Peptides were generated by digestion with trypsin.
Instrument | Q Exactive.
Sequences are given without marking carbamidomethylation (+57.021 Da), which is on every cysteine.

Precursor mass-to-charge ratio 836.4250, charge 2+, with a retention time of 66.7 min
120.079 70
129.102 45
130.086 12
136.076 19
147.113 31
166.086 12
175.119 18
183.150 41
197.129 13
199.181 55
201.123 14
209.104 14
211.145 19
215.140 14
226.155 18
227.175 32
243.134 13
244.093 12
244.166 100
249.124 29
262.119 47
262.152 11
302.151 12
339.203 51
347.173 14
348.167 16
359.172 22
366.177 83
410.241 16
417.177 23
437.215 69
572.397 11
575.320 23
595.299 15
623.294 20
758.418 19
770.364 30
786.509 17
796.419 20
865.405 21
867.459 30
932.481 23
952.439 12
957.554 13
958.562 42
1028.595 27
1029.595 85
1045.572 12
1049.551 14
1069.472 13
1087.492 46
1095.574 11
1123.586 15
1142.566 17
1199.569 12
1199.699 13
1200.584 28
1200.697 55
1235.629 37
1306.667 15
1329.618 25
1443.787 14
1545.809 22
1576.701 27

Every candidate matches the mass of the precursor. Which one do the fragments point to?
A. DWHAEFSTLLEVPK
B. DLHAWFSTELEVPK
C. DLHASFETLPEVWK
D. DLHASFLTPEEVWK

Choose B, DLHAWFSTELEVPK. b and y ions matched to peaks: 5 for A, 11 for B, 5 for C and 5 for D.

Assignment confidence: 99%
Explained peaks: {"120.079": "Imm-F", "129.102": "y(1)-H2O+", "130.086": "y(1)-NH3+", "147.113": "y(1)+", "201.123": "a(2)+", "226.155": "y(2)-H2O+", "244.166": "y(2)+", "348.167": "b(3)-H2O+", "366.177": "b(3)+", "437.215": "b(4)+", "595.299": "a(5)+", "623.294": "b(5)+", "770.364": "b(6)+", "1049.551": "y(9)+", "1069.472": "b(9)-H2O+", "1087.492": "b(9)+", "1235.629": "y(10)+", "1306.667": "y(11)+", "1329.618": "b(11)+"}